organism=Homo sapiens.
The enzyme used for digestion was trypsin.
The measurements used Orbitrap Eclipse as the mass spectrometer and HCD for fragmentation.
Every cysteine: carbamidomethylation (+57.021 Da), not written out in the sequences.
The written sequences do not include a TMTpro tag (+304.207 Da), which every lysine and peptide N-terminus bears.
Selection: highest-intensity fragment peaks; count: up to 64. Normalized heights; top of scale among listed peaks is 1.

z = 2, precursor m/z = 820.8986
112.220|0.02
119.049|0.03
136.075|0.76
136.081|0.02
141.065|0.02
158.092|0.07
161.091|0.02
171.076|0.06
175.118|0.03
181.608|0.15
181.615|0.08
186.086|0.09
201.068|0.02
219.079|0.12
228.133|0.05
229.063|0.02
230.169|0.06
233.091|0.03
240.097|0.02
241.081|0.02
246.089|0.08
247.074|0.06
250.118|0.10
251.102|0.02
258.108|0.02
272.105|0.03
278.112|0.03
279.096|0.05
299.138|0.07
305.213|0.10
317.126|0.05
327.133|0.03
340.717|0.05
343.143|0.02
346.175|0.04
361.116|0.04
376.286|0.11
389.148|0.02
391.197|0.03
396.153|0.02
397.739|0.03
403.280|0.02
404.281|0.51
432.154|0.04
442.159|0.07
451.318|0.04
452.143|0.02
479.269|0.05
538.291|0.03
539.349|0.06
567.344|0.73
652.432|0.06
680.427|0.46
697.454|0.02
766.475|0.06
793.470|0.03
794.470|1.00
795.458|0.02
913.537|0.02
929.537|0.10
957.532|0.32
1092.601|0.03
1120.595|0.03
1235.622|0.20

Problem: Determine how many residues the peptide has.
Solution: 11 amino acid residues.

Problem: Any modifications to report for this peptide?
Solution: None.

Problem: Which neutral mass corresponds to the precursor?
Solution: The expression (m/z − 1.00728) × 2 evaluates to 1639.783 Da.

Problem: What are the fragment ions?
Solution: [(161.091, "y_2"), (404.281, "b_1"), (567.344, "b_2"), (680.427, "b_3"), (794.470, "b_4"), (957.532, "b_5"), (1120.595, "b_6"), (1235.622, "b_7"), (258.108, "y_3-NH3"), (389.148, "y_4-NH3"), (376.286, "a_1"), (539.349, "a_2"), (652.432, "a_3"), (766.475, "a_4"), (929.537, "a_5"), (1092.601, "a_6"), (158.092, "int(NA-CO)"), (186.086, "int(NA)"), (219.079, "int(DM-CO)"), (228.133, "int(IN)"), (246.089, "int(MN)"), (247.074, "int(DM)"), (250.118, "int(NY-CO)"), (251.102, "int(YD-CO)"), (278.112, "int(NY)"), (279.096, "int(YD)"), (299.138, "int(YY-CO)"), (317.126, "int(MNA)"), (327.133, "int(YY)"), (361.116, "int(DMN)"), (391.197, "int(YIN)"), (432.154, "int(DMNA)"), (442.159, "int(YYD)"), (136.075, "imm Y"), (305.213, "whole tag")]

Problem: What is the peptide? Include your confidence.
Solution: VYINYYDMNAA
Estimated probability: 0.99

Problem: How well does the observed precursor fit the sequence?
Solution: The calculated m/z equals 820.9011; accordingly, the error equals -3.1 ppm.

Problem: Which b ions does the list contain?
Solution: b1, b2, b3, b4, b5, b6 and b7.

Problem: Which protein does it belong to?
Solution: Macrophage migration inhibitory factor (MIF, P14174), residues 95 to 105.

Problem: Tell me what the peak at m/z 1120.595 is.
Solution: The peak at m/z 1120.595 is the ion b_6, which here means the first 6 residues (VYINYY), charge 1+.